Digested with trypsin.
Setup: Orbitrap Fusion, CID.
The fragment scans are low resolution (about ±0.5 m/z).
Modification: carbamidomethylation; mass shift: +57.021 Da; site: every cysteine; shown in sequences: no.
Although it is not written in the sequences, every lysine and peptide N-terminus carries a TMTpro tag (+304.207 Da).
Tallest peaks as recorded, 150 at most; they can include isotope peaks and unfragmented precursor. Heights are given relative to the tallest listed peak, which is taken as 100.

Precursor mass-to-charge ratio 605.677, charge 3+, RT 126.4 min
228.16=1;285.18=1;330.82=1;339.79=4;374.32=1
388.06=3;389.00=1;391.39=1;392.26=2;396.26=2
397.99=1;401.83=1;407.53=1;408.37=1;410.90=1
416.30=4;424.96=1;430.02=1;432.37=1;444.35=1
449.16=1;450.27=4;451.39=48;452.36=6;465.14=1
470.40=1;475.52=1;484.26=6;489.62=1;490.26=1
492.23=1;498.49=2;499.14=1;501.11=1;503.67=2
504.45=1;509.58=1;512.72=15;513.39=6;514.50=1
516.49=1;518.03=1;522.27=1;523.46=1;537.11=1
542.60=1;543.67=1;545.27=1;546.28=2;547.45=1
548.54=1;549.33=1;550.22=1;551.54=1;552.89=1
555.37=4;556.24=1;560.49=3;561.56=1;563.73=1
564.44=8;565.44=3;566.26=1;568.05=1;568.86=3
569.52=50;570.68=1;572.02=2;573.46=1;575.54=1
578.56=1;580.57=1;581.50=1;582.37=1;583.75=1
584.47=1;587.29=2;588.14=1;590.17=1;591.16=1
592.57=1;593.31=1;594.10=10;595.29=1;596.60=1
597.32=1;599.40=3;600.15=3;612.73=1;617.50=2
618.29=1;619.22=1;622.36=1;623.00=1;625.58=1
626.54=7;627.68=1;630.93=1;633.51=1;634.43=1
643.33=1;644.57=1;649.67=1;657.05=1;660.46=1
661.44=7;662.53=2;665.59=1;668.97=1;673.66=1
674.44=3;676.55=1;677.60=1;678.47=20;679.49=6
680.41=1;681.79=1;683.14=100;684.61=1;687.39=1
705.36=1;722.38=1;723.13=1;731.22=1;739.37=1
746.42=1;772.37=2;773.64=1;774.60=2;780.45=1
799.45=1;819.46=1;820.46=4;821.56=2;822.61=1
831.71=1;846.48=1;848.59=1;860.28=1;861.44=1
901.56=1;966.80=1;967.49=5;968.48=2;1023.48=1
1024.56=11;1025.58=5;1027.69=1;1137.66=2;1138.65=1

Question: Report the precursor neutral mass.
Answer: That works out to 1814.009 Da: (m/z − 1.00728) × 3.

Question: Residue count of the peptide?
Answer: Length: 11 residues.

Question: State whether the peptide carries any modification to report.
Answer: No modifications to list.

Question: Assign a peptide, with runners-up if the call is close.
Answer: {"SPESDFGINLK": "99%"}

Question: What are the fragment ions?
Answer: y3(2+) = 339.79, y1 = 451.39, y1 13C = 452.36, b6(2+) = 484.26, b7(2+) = 512.72, b8-H2O(2+) = 560.49, y2 = 564.44, y2 13C = 565.44, b8(2+) = 569.52, y8(2+) = 599.40, b9(2+) = 626.54, y3-NH3 = 661.44, y3-NH3 13C = 662.53, y3 = 678.47, y3 13C = 679.49, b10(2+) = 683.14, y4-NH3 = 774.60, b5 = 820.46, b5 13C = 821.56, b6 = 967.49, b6 13C = 968.48, b7 = 1024.56, b7 13C = 1025.58

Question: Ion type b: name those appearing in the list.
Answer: b5, b6, b7, b8, b9 and b10.